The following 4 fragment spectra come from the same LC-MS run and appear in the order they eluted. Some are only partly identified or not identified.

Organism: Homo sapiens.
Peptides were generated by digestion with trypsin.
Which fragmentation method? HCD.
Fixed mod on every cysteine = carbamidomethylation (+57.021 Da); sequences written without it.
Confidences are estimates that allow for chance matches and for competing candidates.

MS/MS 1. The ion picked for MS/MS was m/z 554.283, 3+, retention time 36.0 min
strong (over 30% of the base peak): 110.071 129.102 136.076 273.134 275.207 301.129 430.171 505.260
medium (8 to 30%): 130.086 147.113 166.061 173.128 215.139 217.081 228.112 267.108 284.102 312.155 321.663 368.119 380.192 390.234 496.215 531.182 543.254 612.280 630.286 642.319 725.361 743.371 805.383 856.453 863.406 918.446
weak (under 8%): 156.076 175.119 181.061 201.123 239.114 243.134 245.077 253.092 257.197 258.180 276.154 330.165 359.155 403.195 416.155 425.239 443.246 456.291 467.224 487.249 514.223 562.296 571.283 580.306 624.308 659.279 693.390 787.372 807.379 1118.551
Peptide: YHEISIIYHN(+0.98)DKK
Estimated confidence: secure
Intensity explained: 80%
Cleavages seen: 11 of 12
Precursor neutral mass: 1659.827 Da
Explained peaks: {"y1 +K": 147.113, "y2 +K": 275.207, "y3 +D": 390.234, "y4 +N(+0.98)": 505.260, "y5 +H": 642.319, "y5^2": 321.663, "y6 +Y": 805.383, "y6^2": 403.195, "b2 +YH": 301.129, "b3 +E": 430.171, "b4 +I": 543.254, "b5 +S": 630.286, "b6 +I": 743.371, "b7 +I": 856.453, "y1-H2O": 129.102, "y1-NH3": 130.086, "y2-H2O": 257.197, "y2-NH3": 258.180, "y4-H2O": 487.249, "y5-H2O": 624.308, "y6-H2O": 787.372, "b5-H2O": 612.280, "b6-H2O": 725.361, "a2": 273.134, "internal IS-CO": 173.128, "internal IS": 201.123, "internal EI-CO": 215.139, "internal HE-CO": 239.114, "internal EI": 243.134, "internal HN(+0.98)": 253.092, "internal HE": 267.108, "internal EIS-H2O": 312.155, "internal EIS": 330.165, "internal N(+0.98)DK": 359.155, "internal HN(+0.98)D": 368.119, "internal HEI": 380.192, "internal YHN(+0.98)": 416.155, "internal EISI": 443.246, "internal HEIS": 467.224, "internal HN(+0.98)DK": 496.215, "internal YHN(+0.98)D": 531.182, "imm. H": 110.071, "imm. Y": 136.076}

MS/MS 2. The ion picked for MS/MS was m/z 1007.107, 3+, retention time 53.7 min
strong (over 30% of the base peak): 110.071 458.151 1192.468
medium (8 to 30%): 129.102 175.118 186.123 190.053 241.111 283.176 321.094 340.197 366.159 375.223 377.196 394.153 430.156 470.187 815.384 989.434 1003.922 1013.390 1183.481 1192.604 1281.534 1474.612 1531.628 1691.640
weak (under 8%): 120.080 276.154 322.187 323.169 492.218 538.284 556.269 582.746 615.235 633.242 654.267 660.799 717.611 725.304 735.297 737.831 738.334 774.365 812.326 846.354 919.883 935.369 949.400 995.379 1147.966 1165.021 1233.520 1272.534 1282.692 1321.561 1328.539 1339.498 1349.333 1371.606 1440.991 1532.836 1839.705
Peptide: (+42.01)-M(+15.99)MHPVASSNPAFCGPGKPSCLNEDAMR
Estimated confidence: favoured
Lower-ranked matches: (+42.01)-MM(+15.99)HPVASSNPAFCGPGKPSCLNEDAMR (outside chance)
Precursor neutral mass: 3018.299 Da
Explained peaks for the leading candidate: {"y1 +R": 175.118, "y3 +AM": 377.196, "y4 +D": 492.218, "y6 +NE": 735.297, "y11^2": 660.799, "y13^2 +PG": 737.831, "y15^2 +CG": 846.354, "y16^2 +F": 919.883, "y18^2 +PA": 1003.922, "b1 +(+42.01)-M(+15.99)": 190.053, "b2 +M": 321.094, "b3 +H": 458.151, "b5 +PV": 654.267, "b6 +A": 725.304, "b7 +S": 812.326, "b9 +SN": 1013.390, "b12 +PAF": 1328.539, "b3-CH4SO": 394.153, "b9-H2O": 995.379, "b11-NH3^2": 582.746, "a3": 430.156, "internal PGK": 283.176, "internal GPGK": 340.197, "internal MHP": 366.159, "internal PVASSN": 556.269, "imm. H": 110.071, "imm. F": 120.080, "y13^2 iso1": 738.334}

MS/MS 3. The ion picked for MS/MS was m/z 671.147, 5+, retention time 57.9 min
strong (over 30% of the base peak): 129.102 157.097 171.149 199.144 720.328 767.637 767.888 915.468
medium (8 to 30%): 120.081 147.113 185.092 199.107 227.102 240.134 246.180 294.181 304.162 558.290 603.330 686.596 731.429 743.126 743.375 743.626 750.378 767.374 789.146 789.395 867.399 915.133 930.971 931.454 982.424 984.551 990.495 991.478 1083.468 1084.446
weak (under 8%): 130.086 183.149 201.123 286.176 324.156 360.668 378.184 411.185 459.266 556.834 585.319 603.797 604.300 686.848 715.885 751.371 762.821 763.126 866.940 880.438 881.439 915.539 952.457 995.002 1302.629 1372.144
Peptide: VVSPPEPEKEEAAKEEATKEEEAIKEEVVK
Estimated confidence: probable
Intensity explained: 40%
Cleavages seen: 11 of 29
Precursor neutral mass: 3350.699 Da
Explained peaks: {"y1 +K": 147.113, "y2 +V": 246.180, "y5 +EEV": 603.330, "y6 +K": 731.429, "y8 +AI": 915.539, "y12^2": 715.885, "y16^2": 930.971, "y24^3": 915.133, "y26^3 +PE": 990.495, "b2 +VV": 199.144, "b3 +S": 286.176, "y1-H2O": 129.102, "y1-NH3": 130.086, "y5-H2O": 585.319, "b18-H2O^2": 952.457, "b24-NH3^2": 1302.629, "a2": 171.149, "internal PPE": 324.156, "internal SPPE": 411.185, "y24^3 iso1": 915.468}

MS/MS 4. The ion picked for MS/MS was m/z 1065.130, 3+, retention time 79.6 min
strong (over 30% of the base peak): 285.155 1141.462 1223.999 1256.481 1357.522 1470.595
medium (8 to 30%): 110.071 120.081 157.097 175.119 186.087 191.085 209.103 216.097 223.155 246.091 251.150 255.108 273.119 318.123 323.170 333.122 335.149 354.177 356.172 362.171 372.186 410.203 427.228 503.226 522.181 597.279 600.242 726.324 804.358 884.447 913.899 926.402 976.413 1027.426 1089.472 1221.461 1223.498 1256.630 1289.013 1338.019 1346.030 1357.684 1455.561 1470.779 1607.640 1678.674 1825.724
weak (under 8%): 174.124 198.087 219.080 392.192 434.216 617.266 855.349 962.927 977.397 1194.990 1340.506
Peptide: VGQSMNMGSDFDVFAHITN(+0.98)NTAEEYVCR
Estimated confidence: uncertain
Lower-ranked matches: VGQSMNMGSDFDVFAHITNN(+0.98)TAEEYVCR (uncertain)
Precursor neutral mass: 3192.368 Da
Explained peaks for the leading candidate: {"y1 +R": 175.119, "y2 +C": 335.149, "y3 +V": 434.216, "y4 +Y": 597.279, "y5 +E": 726.324, "y7 +AE": 926.402, "y13^2": 804.358, "b2 +VG": 157.097, "b3 +Q": 285.155, "b4 +S": 372.186, "b5 +M": 503.226, "b6 +N": 617.266, "y2-NH3": 318.123, "b4-H2O": 354.177, "b6-NH3": 600.242, "internal GQS-H2O": 255.108, "internal GQS": 273.119, "internal SMN": 333.122, "internal FAH": 356.172, "internal FDV": 362.171, "imm. H": 110.071, "imm. F": 120.081}